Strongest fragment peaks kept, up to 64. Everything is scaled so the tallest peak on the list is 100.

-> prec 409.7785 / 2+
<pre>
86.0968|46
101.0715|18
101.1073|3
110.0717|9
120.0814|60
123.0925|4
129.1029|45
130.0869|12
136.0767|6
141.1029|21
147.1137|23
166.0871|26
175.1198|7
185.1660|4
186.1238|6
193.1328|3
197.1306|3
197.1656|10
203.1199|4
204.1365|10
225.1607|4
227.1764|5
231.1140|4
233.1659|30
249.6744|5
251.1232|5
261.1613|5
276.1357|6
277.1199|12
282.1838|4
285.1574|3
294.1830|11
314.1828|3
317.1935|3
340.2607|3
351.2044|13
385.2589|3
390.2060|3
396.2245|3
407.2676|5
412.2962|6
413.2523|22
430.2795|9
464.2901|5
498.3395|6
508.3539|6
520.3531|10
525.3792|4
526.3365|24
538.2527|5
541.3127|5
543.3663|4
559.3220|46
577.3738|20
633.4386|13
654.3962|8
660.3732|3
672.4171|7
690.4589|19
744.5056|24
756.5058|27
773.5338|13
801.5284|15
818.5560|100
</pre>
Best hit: KIAVIFK
Conf.: 98%
Other candidates: -
Modifications: none
Precursor mass error: -0.1 ppm
Intensity explained: 43%
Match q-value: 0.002
Species: Homo sapiens
Order not fixed by the main ion series: A3-V4
Assignments: 86.10 imm L/I, 101.11 a1, 120.08 imm F, 129.10 y1-H2O, 130.09 y1-NH3, 147.11 y1, 225.16 b2-NH3, 294.18 y2, 407.27 y3, 412.30 b4, 508.35 b5-NH3, 525.38 b5, 577.37 y5, 690.46 y6, 818.56 prec

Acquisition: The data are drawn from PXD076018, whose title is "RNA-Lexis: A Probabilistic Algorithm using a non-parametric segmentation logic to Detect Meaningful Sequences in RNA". The sample under study is from Homo sapiens. Enzyme: trypsin. Instrument | Orbitrap Exploris 480. Fragment m/z values are singly charged equivalents where a charge could be assigned, and as recorded otherwise.